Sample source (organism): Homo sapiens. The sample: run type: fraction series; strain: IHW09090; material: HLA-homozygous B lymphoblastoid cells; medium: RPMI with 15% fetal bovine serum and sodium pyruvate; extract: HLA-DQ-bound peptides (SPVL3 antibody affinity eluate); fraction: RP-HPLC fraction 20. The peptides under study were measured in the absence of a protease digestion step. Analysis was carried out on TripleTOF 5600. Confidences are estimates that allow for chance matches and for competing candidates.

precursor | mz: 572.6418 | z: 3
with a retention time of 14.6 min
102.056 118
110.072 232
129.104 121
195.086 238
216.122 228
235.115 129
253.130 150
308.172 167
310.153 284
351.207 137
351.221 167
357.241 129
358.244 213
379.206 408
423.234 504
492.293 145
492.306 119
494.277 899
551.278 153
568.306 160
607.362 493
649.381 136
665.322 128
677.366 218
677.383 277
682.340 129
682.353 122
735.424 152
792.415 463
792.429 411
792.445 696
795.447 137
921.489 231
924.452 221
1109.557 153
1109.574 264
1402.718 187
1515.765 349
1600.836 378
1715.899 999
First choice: NPEKVNIEGGAIALGHP
Estimated confidence: 0.99
Lower-ranked matches: none in contention
PTMs: none; Molecular formula: C75H122N22O24; Theoretical neutral mass: 1714.9002 Da; Precursor mass error: +1.9 ppm; Intensity explained: 51%; Cleavages seen: 11 of 16; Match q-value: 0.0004; Observed mass: 1714.904 Da; Order not fixed by the main ion series: N1-V5, G10-A11
Annotated peaks:
102.056 118 [immonium E]
110.072 232 [immonium H]
129.104 121 [?]
195.086 238 [internal-GH]
216.122 228 [?]
235.115 129 [?]
253.130 150 [y2]
308.172 167 [internal-LGH]
310.153 284 [y3]
351.207 137 [?]
351.221 167 [?]
357.241 129 [?]
358.244 213 [?]
379.206 408 [?]
423.234 504 [y4]
492.293 145 [?]
492.306 119 [?]
494.277 899 [y5]
551.278 153 [b5-NH3]
568.306 160 [b5]
607.362 493 [y6]
649.381 136 [?]
665.322 128 [b6-NH3]
677.366 218 [?]
677.383 277 [?]
682.340 129 [?]
682.353 122 [b6]
735.424 152 [y8]
792.415 463 [b16-NH3^2+]
792.429 411 [y9]
792.445 696 [?]
795.447 137 [b7]
921.489 231 [y10]
924.452 221 [?]
1109.557 153 [b11]
1109.574 264 [?]
1402.718 187 [?]
1515.765 349 [?]
1600.836 378 [b16]
1715.899 999 [?]